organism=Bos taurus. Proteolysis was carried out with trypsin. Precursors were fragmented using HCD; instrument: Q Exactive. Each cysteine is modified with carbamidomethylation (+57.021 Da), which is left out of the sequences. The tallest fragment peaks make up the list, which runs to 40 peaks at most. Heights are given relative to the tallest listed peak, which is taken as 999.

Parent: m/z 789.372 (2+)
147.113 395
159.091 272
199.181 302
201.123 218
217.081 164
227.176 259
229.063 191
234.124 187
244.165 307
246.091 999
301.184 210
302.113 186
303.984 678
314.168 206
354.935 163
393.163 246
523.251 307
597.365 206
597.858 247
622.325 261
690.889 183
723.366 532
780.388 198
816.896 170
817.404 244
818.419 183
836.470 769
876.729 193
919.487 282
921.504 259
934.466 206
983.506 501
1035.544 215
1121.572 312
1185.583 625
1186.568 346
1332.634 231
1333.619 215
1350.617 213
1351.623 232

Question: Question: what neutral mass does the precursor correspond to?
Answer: Taking the proton mass 1.00728 off the m/z and then multiplying by 2 gives 1576.729 Da.

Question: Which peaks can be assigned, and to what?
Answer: {"147.113": "y1", "523.251": "y4", "622.325": "y5", "723.366": "y6", "836.470": "y7", "983.506": "y8", "1185.583": "y10", "1332.634": "y11", "246.091": "b2", "393.163": "b3", "229.063": "b2-17", "201.123": "int. TV"}

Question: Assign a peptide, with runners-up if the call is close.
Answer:
1. MNFSDFLTVM(ox)TQK: secure, 99%

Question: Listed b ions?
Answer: b2 and b3.

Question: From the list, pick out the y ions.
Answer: y1, y4, y5, y6, y7, y8, y10 and y11.